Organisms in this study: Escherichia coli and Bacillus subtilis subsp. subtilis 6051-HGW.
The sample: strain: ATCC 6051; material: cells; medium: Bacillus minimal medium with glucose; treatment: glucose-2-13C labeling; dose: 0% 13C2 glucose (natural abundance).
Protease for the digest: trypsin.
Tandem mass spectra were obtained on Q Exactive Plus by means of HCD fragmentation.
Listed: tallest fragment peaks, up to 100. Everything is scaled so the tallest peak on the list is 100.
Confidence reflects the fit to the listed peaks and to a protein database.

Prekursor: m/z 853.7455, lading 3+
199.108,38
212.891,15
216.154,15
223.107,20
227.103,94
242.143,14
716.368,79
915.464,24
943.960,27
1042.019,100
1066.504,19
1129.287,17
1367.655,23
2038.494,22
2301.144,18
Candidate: YSPEPVGDYFAGPNHVLPTNGTAR [60%]
Measured neutral mass: 2558.215 Da
Annotated peaks:
199.108 internal-PT
223.107 a2
227.103 internal-PE
716.368 y7
915.464 y17²⁺
943.960 y18²⁺
1042.019 y20²⁺